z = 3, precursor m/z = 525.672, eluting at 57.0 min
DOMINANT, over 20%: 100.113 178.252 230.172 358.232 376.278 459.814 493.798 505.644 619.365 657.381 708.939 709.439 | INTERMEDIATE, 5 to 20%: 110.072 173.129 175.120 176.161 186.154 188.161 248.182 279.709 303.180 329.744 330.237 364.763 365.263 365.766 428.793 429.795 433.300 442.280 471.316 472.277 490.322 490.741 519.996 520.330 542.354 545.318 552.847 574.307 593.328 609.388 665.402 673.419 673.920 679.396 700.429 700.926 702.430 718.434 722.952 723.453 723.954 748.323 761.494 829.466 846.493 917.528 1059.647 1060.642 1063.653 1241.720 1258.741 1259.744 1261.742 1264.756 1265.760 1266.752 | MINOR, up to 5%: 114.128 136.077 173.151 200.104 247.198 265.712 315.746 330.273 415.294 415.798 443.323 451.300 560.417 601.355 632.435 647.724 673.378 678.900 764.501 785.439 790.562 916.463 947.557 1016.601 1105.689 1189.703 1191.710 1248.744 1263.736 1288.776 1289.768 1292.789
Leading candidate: [TMT6plex]-QLADQGK[TMT6plex]K[TMT6plex]
ID confidence: fairly high
Modifications: a TMT 6/10/11-plex tag on the N-terminus, a TMT 6/10/11-plex tag on K7 and a TMT 6/10/11-plex tag on K8
Theoretical neutral mass: 1573.9760 Da
Intensity explained: 25%
Backbone bonds with an ion: 6 of 7
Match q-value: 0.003
Protein match: Metalloenzyme domain protein (Dhaf_0228, B8G0M7)
Stretches of unproven order: G6-K7
Assigned peaks: 230.172 = tag ion, 330.237 = a1, 358.232 = b1, 376.278 = y1, 443.323 = a2, 451.300 = y4-NH3^2, 459.814 = y4^2, 471.316 = b2, 519.996 = parent-NH3^3, 542.354 = b3, 552.847 = y6^2, 609.388 = y7^2, 657.381 = b4, 785.439 = b5, 790.562 = y3

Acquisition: The sample analysed here came from Desulfitobacterium hafniense DCB-2. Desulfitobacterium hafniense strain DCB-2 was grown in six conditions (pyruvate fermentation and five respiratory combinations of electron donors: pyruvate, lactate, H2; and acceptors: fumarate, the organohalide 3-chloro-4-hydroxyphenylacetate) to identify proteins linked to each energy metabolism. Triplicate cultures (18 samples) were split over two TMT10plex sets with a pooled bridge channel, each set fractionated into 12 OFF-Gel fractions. Conditions of this sample: strain: DCB-2; material: cells; extract: OFF-Gel peptide fraction; fraction: 11. Enzymatic digestion was performed using trypsin. Acquired on Orbitrap Fusion Lumos with HCD.